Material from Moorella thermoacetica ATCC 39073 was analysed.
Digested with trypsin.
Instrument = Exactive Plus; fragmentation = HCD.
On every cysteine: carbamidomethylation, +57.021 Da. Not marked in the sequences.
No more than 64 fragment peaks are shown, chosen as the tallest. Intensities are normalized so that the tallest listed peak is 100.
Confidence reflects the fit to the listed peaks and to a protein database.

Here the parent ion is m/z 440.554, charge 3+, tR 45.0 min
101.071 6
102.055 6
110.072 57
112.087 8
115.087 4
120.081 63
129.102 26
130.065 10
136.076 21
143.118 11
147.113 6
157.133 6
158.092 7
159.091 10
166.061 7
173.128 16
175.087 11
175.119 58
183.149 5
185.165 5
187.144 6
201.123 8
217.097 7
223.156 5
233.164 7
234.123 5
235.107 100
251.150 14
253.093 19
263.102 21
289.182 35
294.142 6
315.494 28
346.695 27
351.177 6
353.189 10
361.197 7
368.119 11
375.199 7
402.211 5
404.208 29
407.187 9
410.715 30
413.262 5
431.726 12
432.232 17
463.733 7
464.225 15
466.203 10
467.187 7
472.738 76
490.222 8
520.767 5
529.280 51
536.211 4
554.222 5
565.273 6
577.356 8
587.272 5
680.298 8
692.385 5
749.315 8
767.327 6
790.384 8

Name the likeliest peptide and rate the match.
DFLHDDFVRR - 99%

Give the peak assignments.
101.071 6 ?
102.055 6 ?
110.072 57 imm. H
112.087 8 imm. R-NH3
115.087 4 ?
120.081 63 imm. F
129.102 26 ?
130.065 10 ?
136.076 21 ?
143.118 11 ?
147.113 6 ?
157.133 6 ?
158.092 7 y(1)-NH3
159.091 10 ?
166.061 7 ?
173.128 16 ?
175.087 11 ?
175.119 58 y(1)
183.149 5 ?
185.165 5 ?
187.144 6 ?
201.123 8 ?
217.097 7 ?
223.156 5 internal-LH-CO
233.164 7 ?
234.123 5 ?
235.107 100 a(2)
251.150 14 internal-LH
253.093 19 internal-HD
263.102 21 b(2)
289.182 35 y(4)^2
294.142 6 ?
315.494 28 y(7)^3
346.695 27 y(5)^2
351.177 6 ?
353.189 10 y(8)^3
361.197 7 ?
368.119 11 internal-HDD
375.199 7 ?
402.211 5 y(9)^3
404.208 29 y(6)^2
407.187 9 ?
410.715 30 ?
413.262 5 y(3)-NH3
431.726 12 ?
432.232 17 ?
463.733 7 y(7)-H2O^2
464.225 15 y(7)-NH3^2
466.203 10 ?
467.187 7 ?
472.738 76 y(7)^2
490.222 8 ?
520.767 5 y(8)-NH3^2
529.280 51 y(8)^2
536.211 4 ?
554.222 5 ?
565.273 6 ?
577.356 8 y(4)
587.272 5 ?
680.298 8 ?
692.385 5 y(5)
749.315 8 ?
767.327 6 ?
790.384 8 y(6)-NH3